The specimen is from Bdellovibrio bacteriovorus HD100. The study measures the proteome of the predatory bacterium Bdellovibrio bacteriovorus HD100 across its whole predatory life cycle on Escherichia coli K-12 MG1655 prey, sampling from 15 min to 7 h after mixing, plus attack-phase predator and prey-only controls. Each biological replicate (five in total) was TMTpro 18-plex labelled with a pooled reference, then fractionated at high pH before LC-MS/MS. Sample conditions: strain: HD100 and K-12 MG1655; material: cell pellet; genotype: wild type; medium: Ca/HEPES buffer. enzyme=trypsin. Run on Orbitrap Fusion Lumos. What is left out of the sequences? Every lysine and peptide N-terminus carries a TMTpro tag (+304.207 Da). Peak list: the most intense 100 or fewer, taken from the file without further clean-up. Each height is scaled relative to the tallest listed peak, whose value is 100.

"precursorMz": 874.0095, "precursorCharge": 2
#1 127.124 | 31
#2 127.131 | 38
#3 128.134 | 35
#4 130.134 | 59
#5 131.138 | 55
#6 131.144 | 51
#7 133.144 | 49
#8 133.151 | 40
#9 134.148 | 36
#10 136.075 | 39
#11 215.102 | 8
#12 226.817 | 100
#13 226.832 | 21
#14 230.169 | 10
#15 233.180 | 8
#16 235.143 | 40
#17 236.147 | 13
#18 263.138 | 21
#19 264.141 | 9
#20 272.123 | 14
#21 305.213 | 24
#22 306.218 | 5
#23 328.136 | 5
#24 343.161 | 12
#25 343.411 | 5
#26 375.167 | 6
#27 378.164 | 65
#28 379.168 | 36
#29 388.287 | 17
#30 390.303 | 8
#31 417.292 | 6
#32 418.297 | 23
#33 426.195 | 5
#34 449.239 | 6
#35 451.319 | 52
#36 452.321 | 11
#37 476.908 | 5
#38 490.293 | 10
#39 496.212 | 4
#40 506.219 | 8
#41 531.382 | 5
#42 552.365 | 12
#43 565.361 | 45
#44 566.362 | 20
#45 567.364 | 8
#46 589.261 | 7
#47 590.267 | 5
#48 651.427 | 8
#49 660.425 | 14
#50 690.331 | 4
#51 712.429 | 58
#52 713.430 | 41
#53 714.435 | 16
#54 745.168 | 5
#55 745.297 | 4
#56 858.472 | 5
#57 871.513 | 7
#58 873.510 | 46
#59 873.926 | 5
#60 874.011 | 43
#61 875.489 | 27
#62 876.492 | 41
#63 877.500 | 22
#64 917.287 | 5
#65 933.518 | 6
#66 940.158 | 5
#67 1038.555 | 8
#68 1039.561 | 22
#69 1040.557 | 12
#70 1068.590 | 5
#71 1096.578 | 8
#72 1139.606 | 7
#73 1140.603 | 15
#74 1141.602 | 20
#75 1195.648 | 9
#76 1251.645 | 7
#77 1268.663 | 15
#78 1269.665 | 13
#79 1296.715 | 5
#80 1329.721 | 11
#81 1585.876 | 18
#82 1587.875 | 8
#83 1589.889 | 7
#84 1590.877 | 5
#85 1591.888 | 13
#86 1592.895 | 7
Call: ILESEGYVTK
Certainty: confident, 99%
Chemical formula: C67[13C]14H133N13[15N]4O24 | Precursor error: -0.9 ppm | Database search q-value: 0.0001 | Protein match: Putative transcriptional regulator PhoB-like (Bd0374, Q6MQT6) | Residues: 62-71 | Taxon: Bdellovibrio bacteriovorus | Precursor neutral mass: 1746.004 Da
Explained peaks: 127.12 [tag reporter], 127.13 [tag reporter], 128.13 [tag reporter], 130.13 [tag reporter], 131.14 [tag reporter], 131.14 [tag reporter], 133.14 [tag reporter], 133.15 [tag reporter], 134.15 [tag reporter], 136.08 [imm(Y)], 305.21 [intact tag], 306.22 [intact tag iso1], 390.30 [a1], 418.30 [b1], 451.32 [y1], 452.32 [y1 iso1], 531.38 [b2], 552.37 [y2], 651.43 [y3], 660.43 [b3], 871.51 [y5], 874.01 [precursor^2+], 876.49 [b5], 877.50 [b5 iso1], 933.52 [b6], 1068.59 [a7], 1096.58 [b7], 1195.65 [b8], 1329.72 [y9]